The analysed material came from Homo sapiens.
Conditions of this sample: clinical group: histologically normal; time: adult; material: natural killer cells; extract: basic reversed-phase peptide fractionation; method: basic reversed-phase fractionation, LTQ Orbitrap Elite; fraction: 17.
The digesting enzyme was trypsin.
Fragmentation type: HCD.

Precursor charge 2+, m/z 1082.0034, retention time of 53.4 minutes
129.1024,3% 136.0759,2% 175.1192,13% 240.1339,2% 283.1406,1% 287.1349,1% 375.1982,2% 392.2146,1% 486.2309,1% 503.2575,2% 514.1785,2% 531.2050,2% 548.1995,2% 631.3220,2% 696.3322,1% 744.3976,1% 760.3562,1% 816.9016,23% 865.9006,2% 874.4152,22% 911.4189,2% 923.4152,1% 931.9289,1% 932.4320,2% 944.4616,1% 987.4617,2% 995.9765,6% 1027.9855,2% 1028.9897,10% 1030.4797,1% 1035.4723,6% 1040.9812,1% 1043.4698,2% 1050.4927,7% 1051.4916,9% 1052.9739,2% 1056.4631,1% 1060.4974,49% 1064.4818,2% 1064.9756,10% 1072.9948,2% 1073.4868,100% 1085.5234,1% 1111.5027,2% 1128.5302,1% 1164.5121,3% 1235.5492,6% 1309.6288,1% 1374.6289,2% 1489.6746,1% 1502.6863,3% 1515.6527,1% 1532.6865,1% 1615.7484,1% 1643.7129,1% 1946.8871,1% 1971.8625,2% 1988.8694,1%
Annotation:
* 175.1192 = y1 +R
* 375.1982 = y3 +AE
* 503.2575 = y4 +Q
* 631.3220 = y5 +Q
* 744.3976 = y6 +L
* 1035.4723 = y8 +C(+57.02)M
* 1164.5121 = y9 +E
* 1235.5492 = y10 +A
* 696.3322 = y11++ +R
* 760.3562 = y12++ +Q
* 816.9016 = y13++ +I
* 874.4152 = y14++ +D
* 931.9289 = y15++ +D
* 995.9765 = y16++ +K
* 531.2050 = b4
* 1128.5302 = b9
* 1532.6865 = b12 +C(+57.02)ML
* 1988.8694 = b16
* 287.1349 = y2-NH3
* 486.2309 = y4-NH3
* 1374.6289 = y11-NH3
* 1502.6863 = y12-NH3
* 865.9006 = y14-NH3++
* 923.4152 = y15-NH3++
* 987.4617 = y16-NH3++
* 283.1406 = b2-H2O
* 514.1785 = b4-NH3
* 911.4189 = b7-NH3
* 1111.5027 = b9-NH3
* 1515.6527 = b12-NH3
* 1643.7129 = b13-NH3
* 1971.8625 = b16-NH3
* 1072.9948 = prec-H2O++
* 1073.4868 = prec-NH3++
* 932.4320 = y15++ isotope
Leading candidate: (+43.01)-EKDDIQRAEC(+57.02)MLQQAER - very strong, 99%
Mass error: +3.6 ppm
Intensity explained: 66%
Bond coverage: 14 of 16
Protein: Plastin-2 (LCP1, P13796)
Protein positions: 327-343